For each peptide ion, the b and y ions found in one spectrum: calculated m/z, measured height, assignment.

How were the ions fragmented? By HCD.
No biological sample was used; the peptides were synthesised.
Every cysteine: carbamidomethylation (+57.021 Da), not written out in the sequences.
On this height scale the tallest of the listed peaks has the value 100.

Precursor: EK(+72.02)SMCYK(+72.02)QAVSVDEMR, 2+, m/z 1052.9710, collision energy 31
175.119;12 (y1)
306.159;6 (y2)
330.166;9 (b2)
417.198;16 (b3)
435.202;9 (y3)
550.229;15 (y4)
649.297;14 (y5)
699.340;11 (y11(2+))
728.826;4 (b11(2+))
736.329;100 (y6)
835.398;30 (y7)
835.874;4 (b13(2+))
871.332;1 (b6)
906.435;46 (y8)
1034.494;50 (y9)
1234.610;8 (y10)
1369.613;1 (b10)
1397.673;13 (y11)
1557.704;1 (y12)

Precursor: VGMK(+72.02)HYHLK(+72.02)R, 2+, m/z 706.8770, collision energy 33
157.097;8 (b2)
175.119;45 (y1)
375.235;18 (y2)
463.254;32 (y6(2+))
488.254;10 (b4)
488.319;36 (y3)
563.312;31 (y7(2+))
625.313;21 (b5)
625.378;88 (y4)
628.832;21 (y8(2+))
657.343;49 (y9(2+))
788.376;16 (b6)
788.441;98 (y5)
925.500;100 (y6)
1125.616;22 (y7)
1238.635;14 (b9)

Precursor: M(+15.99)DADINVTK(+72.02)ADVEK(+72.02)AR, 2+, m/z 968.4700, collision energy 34
175.119;20 (y1)
246.156;6 (y2)
263.070;27 (b2)
334.107;23 (b3)
446.272;10 (y3)
449.134;63 (b4)
562.218;7 (b5)
575.315;15 (y4)
674.383;24 (y5)
676.261;6 (b6)
775.329;10 (b7)
789.410;19 (y6)
860.447;37 (y7)
1060.563;33 (y8)
1161.611;100 (y9)
1260.679;37 (y10)
1361.625;4 (b12)
1374.722;76 (y11)
1487.806;12 (y12)
1602.833;15 (y13)
1673.870;5 (y14)

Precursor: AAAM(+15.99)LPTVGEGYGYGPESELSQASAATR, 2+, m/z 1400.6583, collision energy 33
143.081;19 (b2)
175.119;27 (y1)
214.119;68 (b3)
276.167;8 (y2)
347.204;18 (y3)
361.154;100 (b4)
418.241;20 (y4)
474.238;33 (b5)
505.273;40 (y5)
576.310;32 (y6)
704.369;18 (y7)
791.401;54 (y8)
904.485;32 (y9)
1033.527;24 (y10)
1120.559;39 (y11)
1346.655;36 (y13)
1403.676;80 (y14)
1566.740;22 (y15)
1623.761;61 (y16)
1786.824;14 (y17)
1843.846;22 (y18)

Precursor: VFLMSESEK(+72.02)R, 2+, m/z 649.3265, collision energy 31
175.119;13 (y1)
247.144;100 (b2)
360.228;28 (b3)
375.235;13 (y2)
404.196;2 (y6(2+))
469.716;1 (y7(2+))
491.269;1 (b4)
504.278;2 (y3)
526.258;1 (y8(2+))
591.310;21 (y4)
599.792;1 (y9(2+))
707.343;2 (b6)
720.352;11 (y5)
807.384;65 (y6)
923.418;1 (b8)
938.425;56 (y7)
1051.509;46 (y8)
1198.577;4 (y9)

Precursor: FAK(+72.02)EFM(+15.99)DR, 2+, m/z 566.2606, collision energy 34
175.119;46 (y1)
219.113;23 (b2)
290.146;14 (y2)
419.229;38 (b3)
437.181;14 (y3)
457.208;25 (y6(2+))
492.726;5 (y7(2+))
548.271;8 (b4)
584.250;62 (y4)
713.292;100 (y5)
913.408;58 (y6)
984.445;29 (y7)

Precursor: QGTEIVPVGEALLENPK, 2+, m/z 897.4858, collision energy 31
147.113;40 (y1)
186.087;28 (b2)
244.166;29 (y2)
287.135;20 (b3)
358.208;14 (y3)
416.178;34 (b4)
487.251;21 (y4)
529.262;29 (b5)
583.824;15 (y11(2+))
600.335;30 (y5)
633.359;5 (y12(2+))
881.473;41 (b9)
970.520;17 (y9)
1010.515;7 (b10)
1069.589;4 (y10)
1166.642;100 (y11)
1194.636;3 (b12)
1265.710;26 (y12)
1378.794;3 (y13)

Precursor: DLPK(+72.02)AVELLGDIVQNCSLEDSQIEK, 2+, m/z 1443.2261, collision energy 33
147.113;53 (y1)
229.118;28 (b2)
389.239;20 (y3)
526.287;23 (b4)
597.324;100 (b5)
604.330;33 (y5)
696.393;24 (b6)
719.357;30 (y6)
825.435;39 (b7)
848.400;26 (y7)
938.519;23 (b8)
1051.603;32 (b9)